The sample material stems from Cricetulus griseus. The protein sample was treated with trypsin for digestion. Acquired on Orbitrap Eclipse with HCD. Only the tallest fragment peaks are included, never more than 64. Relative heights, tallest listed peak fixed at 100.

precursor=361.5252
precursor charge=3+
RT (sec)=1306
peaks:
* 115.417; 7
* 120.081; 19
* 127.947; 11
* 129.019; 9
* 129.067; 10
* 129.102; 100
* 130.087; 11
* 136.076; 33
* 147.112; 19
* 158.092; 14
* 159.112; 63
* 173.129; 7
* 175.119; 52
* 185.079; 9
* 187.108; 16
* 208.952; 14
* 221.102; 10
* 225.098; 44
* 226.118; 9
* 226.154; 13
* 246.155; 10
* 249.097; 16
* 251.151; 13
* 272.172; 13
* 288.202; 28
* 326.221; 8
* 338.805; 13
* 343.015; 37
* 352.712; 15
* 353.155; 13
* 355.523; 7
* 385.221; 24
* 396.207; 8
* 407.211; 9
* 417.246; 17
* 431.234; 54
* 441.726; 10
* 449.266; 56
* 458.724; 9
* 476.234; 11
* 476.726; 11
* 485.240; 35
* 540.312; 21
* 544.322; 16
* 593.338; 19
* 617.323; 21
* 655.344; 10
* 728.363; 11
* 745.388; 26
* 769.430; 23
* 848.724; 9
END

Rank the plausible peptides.
  LSHQAEELR | 99%

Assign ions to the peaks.
158.09 [y1-17], 173.13 [a2], 175.12 [y1], 288.20 [y2], 353.16 [int SHQ], 355.52 [prec-18^3], 417.25 [y3], 441.73 [y7^2], 476.23 [y8-18^2], 476.73 [y8-17^2], 485.24 [y8^2], 617.32 [y5], 728.36 [y6-17], 745.39 [y6]
Another precursor seems to contribute: SVKPQLAQGR, charge 3, m/z 361.88; its peaks: 187.11 [b2], 431.23 [y4], 540.31 [b5], 544.32 [y5], 769.43 [y7]